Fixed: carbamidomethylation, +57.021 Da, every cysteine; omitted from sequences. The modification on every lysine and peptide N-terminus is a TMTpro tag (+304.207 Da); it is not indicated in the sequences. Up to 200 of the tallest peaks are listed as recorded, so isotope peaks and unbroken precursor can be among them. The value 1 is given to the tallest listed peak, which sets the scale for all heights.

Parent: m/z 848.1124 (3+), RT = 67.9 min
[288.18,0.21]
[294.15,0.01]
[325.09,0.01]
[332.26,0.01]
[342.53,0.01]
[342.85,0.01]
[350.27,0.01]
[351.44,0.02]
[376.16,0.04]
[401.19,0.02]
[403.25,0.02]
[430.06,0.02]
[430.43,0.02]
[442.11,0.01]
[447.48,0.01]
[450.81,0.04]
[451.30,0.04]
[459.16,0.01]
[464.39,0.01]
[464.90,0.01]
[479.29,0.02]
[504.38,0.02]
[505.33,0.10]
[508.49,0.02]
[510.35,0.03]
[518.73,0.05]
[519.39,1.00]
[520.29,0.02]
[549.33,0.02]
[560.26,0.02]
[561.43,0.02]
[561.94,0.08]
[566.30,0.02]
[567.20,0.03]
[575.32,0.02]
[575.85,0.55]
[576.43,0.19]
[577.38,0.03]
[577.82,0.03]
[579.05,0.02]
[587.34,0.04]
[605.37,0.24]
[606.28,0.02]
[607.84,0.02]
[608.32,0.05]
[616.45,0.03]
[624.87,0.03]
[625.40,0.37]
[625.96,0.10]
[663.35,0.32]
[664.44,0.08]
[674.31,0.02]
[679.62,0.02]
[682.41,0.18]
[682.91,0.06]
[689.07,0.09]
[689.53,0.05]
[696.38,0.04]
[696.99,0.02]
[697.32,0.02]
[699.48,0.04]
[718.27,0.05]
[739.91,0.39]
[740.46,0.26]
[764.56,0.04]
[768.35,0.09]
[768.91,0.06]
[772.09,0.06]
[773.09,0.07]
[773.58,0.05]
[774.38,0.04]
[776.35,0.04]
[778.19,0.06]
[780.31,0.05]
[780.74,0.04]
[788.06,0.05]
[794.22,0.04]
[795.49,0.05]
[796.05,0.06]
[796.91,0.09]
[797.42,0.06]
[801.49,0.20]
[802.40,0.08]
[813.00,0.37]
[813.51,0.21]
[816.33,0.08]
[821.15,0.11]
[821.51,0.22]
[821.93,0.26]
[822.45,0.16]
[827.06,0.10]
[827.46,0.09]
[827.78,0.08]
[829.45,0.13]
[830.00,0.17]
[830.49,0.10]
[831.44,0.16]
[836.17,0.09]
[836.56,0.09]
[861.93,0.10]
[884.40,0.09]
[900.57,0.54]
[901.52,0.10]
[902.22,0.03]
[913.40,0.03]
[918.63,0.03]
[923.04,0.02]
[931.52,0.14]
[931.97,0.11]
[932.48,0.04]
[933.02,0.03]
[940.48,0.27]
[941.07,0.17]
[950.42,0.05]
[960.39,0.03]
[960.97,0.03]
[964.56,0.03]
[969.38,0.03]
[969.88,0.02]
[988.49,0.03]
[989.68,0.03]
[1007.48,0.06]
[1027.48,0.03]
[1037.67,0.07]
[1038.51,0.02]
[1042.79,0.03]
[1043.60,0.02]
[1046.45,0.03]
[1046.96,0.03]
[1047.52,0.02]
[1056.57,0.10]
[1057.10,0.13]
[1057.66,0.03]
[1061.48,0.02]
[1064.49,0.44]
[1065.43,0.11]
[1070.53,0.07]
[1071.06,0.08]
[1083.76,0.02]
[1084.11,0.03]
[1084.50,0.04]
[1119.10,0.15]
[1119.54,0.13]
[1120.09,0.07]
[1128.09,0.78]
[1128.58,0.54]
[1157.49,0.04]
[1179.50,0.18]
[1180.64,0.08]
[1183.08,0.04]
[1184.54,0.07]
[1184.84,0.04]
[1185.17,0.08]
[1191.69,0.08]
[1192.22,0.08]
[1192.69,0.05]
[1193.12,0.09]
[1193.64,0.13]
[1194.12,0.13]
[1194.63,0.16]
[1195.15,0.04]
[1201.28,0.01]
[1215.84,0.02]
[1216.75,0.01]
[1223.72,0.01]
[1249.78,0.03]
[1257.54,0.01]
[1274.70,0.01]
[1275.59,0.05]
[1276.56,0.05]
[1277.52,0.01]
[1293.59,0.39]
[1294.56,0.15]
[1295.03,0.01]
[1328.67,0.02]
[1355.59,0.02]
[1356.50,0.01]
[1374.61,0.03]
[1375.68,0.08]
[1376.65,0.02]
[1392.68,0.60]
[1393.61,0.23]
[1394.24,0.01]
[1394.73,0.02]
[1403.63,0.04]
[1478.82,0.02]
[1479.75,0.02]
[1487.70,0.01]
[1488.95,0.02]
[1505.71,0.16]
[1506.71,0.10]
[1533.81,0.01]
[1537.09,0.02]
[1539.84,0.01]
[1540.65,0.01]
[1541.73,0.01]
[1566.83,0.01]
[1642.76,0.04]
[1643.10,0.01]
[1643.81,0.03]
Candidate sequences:
1. AAGTPVVHIVNDGGEGTPYDIR, firm
Share of listed intensity explained: 55% | Bonds covered: 15 of 21 | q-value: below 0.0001 | Source protein: Isochorismatase (KY5_0726, A0A291Q2Q0) | Position in protein: 60-81 | Observed mass: 2541.315 Da | Order not fixed by the main ion series: A2-T4, P5-V6, G16-T17, P18-Y19, I21-R22
Assigned peaks: 288.18 = y2; 376.16 = b1; 519.39 = b8^2; 575.85 = b9^2; 587.34 = b4-H2O; 605.37 = b4; 606.28 = b4 13C; 625.40 = b10^2; 663.35 = y5; 664.44 = y5 13C; 682.41 = b11^2; 739.91 = b12^2; 768.35 = b13^2; 796.91 = b14^2; 801.49 = b6; 802.40 = b6 13C; 813.00 = y15-H2O^2; 821.51 = y7; 821.93 = y15^2; 861.93 = b15^2; 900.57 = b7; 901.52 = b7 13C; 931.52 = b17-H2O^2; 940.48 = b17^2; 950.42 = y8; 1007.48 = y9; 1037.67 = b8; 1038.51 = b8 13C; 1046.45 = y10-H2O; 1064.49 = y10; 1065.43 = y10 13C; 1070.53 = b19^2; 1084.11 = y21^2; 1119.10 = b20-H2O^2; 1128.09 = b20^2; 1179.50 = y11; 1180.64 = y11 13C; 1249.78 = b10; 1293.59 = y12; 1294.56 = y12 13C; 1392.68 = y13; 1393.61 = y13 13C; 1478.82 = b12; 1479.75 = b12 13C; 1505.71 = y14; 1506.71 = y14 13C; 1642.76 = y15

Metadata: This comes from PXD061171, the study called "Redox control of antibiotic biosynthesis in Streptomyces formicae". Source organism: Streptomyces formicae. The study examines how the formicamycin biosynthetic gene cluster in Streptomyces formicae is regulated by its pathway-specific regulators, including the redox-sensitive MarR-family repressor ForJ. Whole-cell proteomics compared wild type with a forJ deletion mutant grown on solid medium, using TMT16plex multiplexing with high-pH reversed-phase fractionation. Recorded for this sample: material: whole-cell biomass; medium: SFM agar; time: 5 days growth. Protein digestion was performed with trypsin. The spectra come from Orbitrap Eclipse, and fragmentation was by CID. Fragment tolerance: 0.5 m/z.